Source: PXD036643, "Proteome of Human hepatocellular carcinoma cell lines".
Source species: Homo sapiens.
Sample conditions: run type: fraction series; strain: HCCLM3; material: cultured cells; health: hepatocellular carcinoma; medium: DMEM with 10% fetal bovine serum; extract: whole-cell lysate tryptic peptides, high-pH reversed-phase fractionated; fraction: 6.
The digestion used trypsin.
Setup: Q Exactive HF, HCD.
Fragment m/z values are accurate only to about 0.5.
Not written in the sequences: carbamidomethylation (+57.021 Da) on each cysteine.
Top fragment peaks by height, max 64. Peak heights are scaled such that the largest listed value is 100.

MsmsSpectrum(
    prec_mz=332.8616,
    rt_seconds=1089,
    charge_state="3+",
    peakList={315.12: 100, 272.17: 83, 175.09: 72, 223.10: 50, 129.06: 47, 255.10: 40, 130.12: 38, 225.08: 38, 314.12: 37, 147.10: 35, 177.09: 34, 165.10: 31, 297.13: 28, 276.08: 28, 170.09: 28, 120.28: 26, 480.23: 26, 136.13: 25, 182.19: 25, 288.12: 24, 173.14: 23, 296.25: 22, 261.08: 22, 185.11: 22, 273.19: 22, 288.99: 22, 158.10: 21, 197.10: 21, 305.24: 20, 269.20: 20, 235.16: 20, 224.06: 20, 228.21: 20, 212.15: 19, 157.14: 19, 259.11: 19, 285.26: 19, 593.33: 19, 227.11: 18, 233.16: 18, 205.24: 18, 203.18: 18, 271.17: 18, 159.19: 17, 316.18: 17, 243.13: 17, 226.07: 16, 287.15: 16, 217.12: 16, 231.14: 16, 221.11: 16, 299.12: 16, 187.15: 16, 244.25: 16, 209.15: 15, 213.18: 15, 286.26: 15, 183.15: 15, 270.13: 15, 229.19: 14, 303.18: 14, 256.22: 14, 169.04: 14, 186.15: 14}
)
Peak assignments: y1 (175.09), y2 (272.17), y4 (480.23), y5 (593.33), y5(2+) (297.13), b2 (276.08), b4(2+) or b2-NH3 (259.11)
Peptide call: KFQLAHPR
Assignment confidence: confident, 99%
Close rivals: n/a
Modified residues: none
Precursor mass error: -3.5 ppm
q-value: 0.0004
Protein: Proline-rich protein 11 (PRR11, Q96HE9)
Location: 336-343
Precursor neutral mass: 995.563 Da